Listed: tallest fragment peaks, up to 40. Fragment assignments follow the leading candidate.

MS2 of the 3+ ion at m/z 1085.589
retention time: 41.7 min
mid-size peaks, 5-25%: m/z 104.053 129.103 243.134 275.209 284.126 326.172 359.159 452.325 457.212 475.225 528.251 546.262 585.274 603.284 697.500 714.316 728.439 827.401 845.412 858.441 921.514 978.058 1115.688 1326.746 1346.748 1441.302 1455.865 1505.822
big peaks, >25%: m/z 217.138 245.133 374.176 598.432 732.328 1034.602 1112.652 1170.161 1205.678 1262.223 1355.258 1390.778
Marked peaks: y2 at 275.209; y5 at 598.432; y6 at 697.500; y10 at 1115.688; y13 at 1455.865; y13^2 at 728.439; y17^2 at 921.514; y18^2 at 978.058; y19^2 at 1034.602; y21^2 at 1112.652; y22^2 at 1170.161; y23^2 at 1205.678; y24^2 at 1262.223; y25^2 at 1326.746; y26^2 at 1355.258; y27^2 at 1390.778; y28^2 at 1441.302; y29^2 at 1505.822; b2 at 245.133; b3 at 374.176; b4 at 475.225; b5 at 546.262; b6 at 603.284; b7 at 732.328; b8 at 845.412; y1-18 at 129.103; y26-17^2 at 1346.748; b4-18 at 457.212; b5-18 at 528.251; b6-18 at 585.274; b7-18 at 714.316; b8-18 at 827.401; a2 at 217.138; int(LE) at 243.134; int(ETAG) at 359.159; int(PLIK) at 452.325; M immonium at 104.053
Plausible peptides: {"MLETAGEIADGVLINASNPKDFEAAVPLIKK": "99%"}
PTMs: none
Molecular formula: C145H240N36O46S
Backbone bonds with an ion: 17 of 30
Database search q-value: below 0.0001
Taxon: Methanococcus maripaludis
Neutral mass: 3253.745 Da

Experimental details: Species listed for the study: Nitratidesulfovibrio vulgaris str. Hildenborough and Methanococcus maripaludis S2. Sample details: material: whole cells; medium: CCMA medium, anaerobic, 37 °C; time: stationary phase. Protease: trypsin. Fragmentation: HCD; instrument: Orbitrap Exploris 480.